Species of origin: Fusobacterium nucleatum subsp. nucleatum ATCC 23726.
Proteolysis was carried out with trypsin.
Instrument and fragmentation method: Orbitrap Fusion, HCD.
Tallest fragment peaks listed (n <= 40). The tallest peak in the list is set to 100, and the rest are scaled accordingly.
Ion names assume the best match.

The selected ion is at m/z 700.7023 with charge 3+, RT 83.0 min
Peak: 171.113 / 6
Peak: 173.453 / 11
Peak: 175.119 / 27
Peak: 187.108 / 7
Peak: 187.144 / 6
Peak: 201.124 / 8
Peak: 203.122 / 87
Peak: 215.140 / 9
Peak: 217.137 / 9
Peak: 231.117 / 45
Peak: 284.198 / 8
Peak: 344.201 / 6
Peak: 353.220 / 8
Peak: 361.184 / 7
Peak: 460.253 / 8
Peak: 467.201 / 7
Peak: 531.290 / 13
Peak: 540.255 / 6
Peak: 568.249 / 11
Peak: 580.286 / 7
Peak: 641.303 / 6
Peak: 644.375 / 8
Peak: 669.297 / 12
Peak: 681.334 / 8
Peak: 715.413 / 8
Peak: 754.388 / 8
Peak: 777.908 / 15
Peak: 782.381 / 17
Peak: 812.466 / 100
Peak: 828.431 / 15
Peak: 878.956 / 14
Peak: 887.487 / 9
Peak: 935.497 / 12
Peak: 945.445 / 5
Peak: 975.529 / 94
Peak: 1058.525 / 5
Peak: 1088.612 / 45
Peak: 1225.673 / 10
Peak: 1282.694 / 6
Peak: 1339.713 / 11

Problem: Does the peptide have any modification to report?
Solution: No.

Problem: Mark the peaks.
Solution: {"y8+": 812.47, "y9+": 975.53, "a2+": 203.12, "b2+": 231.12, "y10+": 1088.61, "y1+": 175.12, "y16++": 777.91, "y17++": 828.43, "y18++": 878.96, "y5+": 531.29, "y19++": 935.50, "y13+": 1339.71, "y11+": 1225.67, "int(LT)": 215.14, "y4+": 460.25, "y6+": 644.38, "int(LAV)": 284.20, "y7+": 715.41, "int(PALA)": 353.22, "y3+": 361.18, "int(LT-CO)": 187.14, "y12+": 1282.69, "b3+": 344.20, "int(AV)": 171.11}

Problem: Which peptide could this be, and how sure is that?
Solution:
- VMLTTGGTGGHIYPALAVADR: 99%

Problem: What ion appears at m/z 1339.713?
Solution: The peak at m/z 1339.713 is assigned to y13+, which represents the last 13 residues (GGHIYPALAVADR), charge 1+.